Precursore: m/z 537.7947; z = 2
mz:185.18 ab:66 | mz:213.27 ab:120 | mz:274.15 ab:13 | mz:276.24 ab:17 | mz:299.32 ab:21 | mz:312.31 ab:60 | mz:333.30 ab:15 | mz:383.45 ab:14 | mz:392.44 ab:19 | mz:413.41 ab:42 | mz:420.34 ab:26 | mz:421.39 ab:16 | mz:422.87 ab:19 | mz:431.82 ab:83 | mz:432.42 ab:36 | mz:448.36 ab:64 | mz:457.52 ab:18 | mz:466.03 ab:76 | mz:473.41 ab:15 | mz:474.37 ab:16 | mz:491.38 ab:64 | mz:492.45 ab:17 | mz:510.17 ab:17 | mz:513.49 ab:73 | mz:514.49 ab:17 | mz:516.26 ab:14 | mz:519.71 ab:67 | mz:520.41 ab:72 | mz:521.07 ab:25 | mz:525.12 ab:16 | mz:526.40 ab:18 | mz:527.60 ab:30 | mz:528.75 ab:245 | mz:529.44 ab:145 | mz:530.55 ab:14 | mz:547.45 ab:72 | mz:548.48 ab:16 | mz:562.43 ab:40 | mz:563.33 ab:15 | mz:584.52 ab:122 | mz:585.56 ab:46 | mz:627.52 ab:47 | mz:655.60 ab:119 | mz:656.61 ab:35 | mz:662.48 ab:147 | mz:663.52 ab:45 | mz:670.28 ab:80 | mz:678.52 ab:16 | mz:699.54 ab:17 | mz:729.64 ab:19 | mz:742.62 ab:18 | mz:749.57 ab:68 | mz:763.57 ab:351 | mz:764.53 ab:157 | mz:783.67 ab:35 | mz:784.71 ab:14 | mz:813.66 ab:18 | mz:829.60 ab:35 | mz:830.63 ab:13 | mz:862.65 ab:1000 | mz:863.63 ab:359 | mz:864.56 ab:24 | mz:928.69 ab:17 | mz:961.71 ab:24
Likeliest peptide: IVVTDVDASR
Posterior probability: 99%
PTMs: none; Monoisotopic mass: 1073.5717 Da; Cleavages seen: 6 of 9; Precursor neutral mass: 1073.575 Da; Order not shown by the fragments: D7-R10
Marked peaks:
mz:185.18 ab:66 [none] | mz:213.27 ab:120 [b2] | mz:274.15 ab:13 [none] | mz:276.24 ab:17 [none] | mz:299.32 ab:21 [none] | mz:312.31 ab:60 [b3] | mz:333.30 ab:15 [none] | mz:383.45 ab:14 [none] | mz:392.44 ab:19 [none] | mz:413.41 ab:42 [b4] | mz:420.34 ab:26 [none] | mz:421.39 ab:16 [none] | mz:422.87 ab:19 [none] | mz:431.82 ab:83 [y8^2+] | mz:432.42 ab:36 [none] | mz:448.36 ab:64 [y4] | mz:457.52 ab:18 [none] | mz:466.03 ab:76 [none] | mz:473.41 ab:15 [none] | mz:474.37 ab:16 [none] | mz:491.38 ab:64 [none] | mz:492.45 ab:17 [none] | mz:510.17 ab:17 [none] | mz:513.49 ab:73 [none] | mz:514.49 ab:17 [none] | mz:516.26 ab:14 [none] | mz:519.71 ab:67 [none] | mz:520.41 ab:72 [none] | mz:521.07 ab:25 [none] | mz:525.12 ab:16 [none] | mz:526.40 ab:18 [none] | mz:527.60 ab:30 [none] | mz:528.75 ab:245 [precursor-18^2+] | mz:529.44 ab:145 [none] | mz:530.55 ab:14 [none] | mz:547.45 ab:72 [y5] | mz:548.48 ab:16 [y5 13C] | mz:562.43 ab:40 [none] | mz:563.33 ab:15 [none] | mz:584.52 ab:122 [none] | mz:585.56 ab:46 [none] | mz:627.52 ab:47 [b6] | mz:655.60 ab:119 [none] | mz:656.61 ab:35 [none] | mz:662.48 ab:147 [y6] | mz:663.52 ab:45 [y6 13C] | mz:670.28 ab:80 [none] | mz:678.52 ab:16 [none] | mz:699.54 ab:17 [none] | mz:729.64 ab:19 [none] | mz:742.62 ab:18 [none] | mz:749.57 ab:68 [none] | mz:763.57 ab:351 [y7] | mz:764.53 ab:157 [y7 13C] | mz:783.67 ab:35 [none] | mz:784.71 ab:14 [none] | mz:813.66 ab:18 [none] | mz:829.60 ab:35 [none] | mz:830.63 ab:13 [none] | mz:862.65 ab:1000 [y8] | mz:863.63 ab:359 [y8 13C] | mz:864.56 ab:24 [none] | mz:928.69 ab:17 [none] | mz:961.71 ab:24 [y9]

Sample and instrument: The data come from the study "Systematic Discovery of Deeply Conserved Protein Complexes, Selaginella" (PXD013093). Derived from Selaginella moellendorffii. Sample conditions: run type: fraction series; material: green tissue; extract: native protein extract, size exclusion chromatography; fraction: SEC fraction 20. Protease: trypsin. Which instrument? Orbitrap Fusion Lumos. Fragment masses are of low resolution, good to about 0.5 m/z.